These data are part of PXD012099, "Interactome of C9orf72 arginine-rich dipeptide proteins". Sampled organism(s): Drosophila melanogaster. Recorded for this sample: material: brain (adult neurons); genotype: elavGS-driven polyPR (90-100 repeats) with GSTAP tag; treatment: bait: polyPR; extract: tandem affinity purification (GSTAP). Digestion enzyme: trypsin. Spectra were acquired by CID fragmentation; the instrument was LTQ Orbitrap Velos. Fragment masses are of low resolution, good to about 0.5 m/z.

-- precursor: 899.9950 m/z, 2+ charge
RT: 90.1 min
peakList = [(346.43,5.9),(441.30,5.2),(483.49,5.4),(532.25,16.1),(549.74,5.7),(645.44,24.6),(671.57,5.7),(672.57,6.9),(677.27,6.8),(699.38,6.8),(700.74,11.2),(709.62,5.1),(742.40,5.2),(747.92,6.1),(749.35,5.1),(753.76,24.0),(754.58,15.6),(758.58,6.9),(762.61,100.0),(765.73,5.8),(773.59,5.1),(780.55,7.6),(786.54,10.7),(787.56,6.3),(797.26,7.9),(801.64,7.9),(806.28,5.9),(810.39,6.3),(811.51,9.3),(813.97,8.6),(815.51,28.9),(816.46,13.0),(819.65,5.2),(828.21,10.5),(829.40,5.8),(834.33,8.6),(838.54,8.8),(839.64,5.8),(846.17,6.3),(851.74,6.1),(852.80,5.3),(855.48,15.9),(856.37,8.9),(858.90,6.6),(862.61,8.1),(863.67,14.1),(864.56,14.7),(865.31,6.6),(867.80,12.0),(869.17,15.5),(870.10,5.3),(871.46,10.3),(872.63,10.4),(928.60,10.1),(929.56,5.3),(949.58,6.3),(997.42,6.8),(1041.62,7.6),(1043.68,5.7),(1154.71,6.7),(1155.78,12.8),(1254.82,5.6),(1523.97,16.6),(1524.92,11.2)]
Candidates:
#1 [Carbamidomethyl]-FAPATVNLLGLLADNGR	75%
Peak annotations: [(532.25, "y5"), (645.44, "y6"), (762.61, "y15²⁺"), (815.51, "y8"), (816.46, "y8 13C"), (871.46, "b8"), (928.60, "y9"), (929.56, "y9 13C"), (1154.71, "b11"), (1155.78, "y11"), (1254.82, "y12"), (1523.97, "y15"), (1524.92, "y15 13C")]